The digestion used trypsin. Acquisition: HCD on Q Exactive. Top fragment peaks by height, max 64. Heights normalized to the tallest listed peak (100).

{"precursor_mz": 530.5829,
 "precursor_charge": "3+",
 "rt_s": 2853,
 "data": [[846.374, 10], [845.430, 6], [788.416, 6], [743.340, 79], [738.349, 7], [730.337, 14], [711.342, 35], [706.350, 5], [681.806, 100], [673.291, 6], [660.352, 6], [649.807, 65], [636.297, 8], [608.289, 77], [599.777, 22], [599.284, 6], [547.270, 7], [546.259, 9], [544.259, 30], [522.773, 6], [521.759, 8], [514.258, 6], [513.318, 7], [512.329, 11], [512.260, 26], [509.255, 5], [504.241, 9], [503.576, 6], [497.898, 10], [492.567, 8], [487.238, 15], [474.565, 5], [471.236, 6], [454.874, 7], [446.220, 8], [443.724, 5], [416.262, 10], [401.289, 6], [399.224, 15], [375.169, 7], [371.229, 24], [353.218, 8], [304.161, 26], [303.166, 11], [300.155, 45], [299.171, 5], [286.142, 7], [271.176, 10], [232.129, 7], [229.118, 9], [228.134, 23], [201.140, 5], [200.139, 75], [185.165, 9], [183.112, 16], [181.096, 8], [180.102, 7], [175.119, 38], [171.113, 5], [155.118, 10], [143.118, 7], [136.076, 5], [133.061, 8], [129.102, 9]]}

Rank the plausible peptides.
NLM(+15.99)QNSRPEAEER
Assignment confidence: 0.99

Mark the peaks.
y1 = 175.119; a2 = 200.139; b2 = 228.134; y2 = 304.161; b3 = 375.169; y7^2+ = 443.724; y11^3+ = 454.874; y8^2+ = 487.238; y12^3+ = 492.567; y4 = 504.241; y9^2+ = 544.259; y10-18^2+ = 599.284; y10-17^2+ = 599.777; y10^2+ = 608.289; y11-64^2+ = 649.807; y11-17^2+ = 673.291; y11^2+ = 681.806; y12-64^2+ = 706.350; y6 = 730.337; y12^2+ = 738.349